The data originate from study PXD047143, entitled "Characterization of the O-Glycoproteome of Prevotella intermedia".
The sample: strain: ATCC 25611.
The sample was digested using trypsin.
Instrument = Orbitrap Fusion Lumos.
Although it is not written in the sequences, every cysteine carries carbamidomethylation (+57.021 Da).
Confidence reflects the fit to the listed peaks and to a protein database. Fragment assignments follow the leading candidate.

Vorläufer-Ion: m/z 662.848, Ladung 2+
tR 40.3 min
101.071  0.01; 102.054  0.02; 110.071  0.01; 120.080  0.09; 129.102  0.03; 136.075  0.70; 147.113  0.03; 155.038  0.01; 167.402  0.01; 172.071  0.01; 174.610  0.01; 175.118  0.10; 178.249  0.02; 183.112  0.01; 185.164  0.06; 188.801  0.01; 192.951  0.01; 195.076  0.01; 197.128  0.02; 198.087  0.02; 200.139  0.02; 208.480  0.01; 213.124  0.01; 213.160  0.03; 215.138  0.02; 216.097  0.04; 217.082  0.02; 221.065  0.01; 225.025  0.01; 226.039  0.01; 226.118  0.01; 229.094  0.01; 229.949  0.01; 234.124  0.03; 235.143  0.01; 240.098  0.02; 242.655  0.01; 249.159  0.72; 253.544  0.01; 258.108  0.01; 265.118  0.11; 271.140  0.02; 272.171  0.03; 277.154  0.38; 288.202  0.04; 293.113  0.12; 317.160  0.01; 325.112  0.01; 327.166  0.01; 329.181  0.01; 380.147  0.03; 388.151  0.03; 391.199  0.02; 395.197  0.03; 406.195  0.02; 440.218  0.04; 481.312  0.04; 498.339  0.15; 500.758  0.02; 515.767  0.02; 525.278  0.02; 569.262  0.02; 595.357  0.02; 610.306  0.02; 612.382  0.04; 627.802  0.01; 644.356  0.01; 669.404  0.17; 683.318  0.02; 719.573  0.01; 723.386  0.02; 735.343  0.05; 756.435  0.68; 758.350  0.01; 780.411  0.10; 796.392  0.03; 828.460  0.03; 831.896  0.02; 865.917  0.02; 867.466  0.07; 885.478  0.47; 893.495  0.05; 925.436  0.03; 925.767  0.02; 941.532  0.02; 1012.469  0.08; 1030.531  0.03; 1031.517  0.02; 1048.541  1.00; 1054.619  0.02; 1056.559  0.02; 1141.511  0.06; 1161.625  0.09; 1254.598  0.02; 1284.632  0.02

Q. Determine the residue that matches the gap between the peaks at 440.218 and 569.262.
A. They sit 129.044 apart, and that matches glutamate (E) (residue mass 129.043).

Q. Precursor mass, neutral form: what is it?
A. 1323.681 Da, i.e. (m/z − 1.00728) × 2.

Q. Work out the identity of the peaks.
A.
y1+ +R	175.118
y2+ +L	288.202
y4+ +PL	498.339
y5+ +N	612.382
y6+ +G	669.404
y7+ +S	756.435
y8+ +E	885.478
y9+ +Y	1048.541
y10+ +L	1161.625
b2+ +YL	277.154
b3+ +Y	440.218
b4+ +E	569.262
y4-NH3+	481.312
y5-NH3+	595.357
y8-H2O+	867.466
y9-H2O+	1030.531
y9-NH3+	1031.517
y9-H2O++	515.767
a2+	249.159
internal GN	172.071
internal ES	217.082
internal YE-CO	265.118
internal YE	293.113
internal YES	380.147
internal LYE	406.195
imm. E	102.054
imm. Y	136.075

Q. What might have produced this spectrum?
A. YLYESGNPLLR
P(correct): 0.99
Could also be: nothing close

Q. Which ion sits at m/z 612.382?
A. The ion observed at m/z 612.382 is y5+. It represents the last 5 residues (NPLLR), charge 1+.

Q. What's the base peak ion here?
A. It is y9+ at m/z 1048.541: the last 9 residues (YESGNPLLR), charge 1+.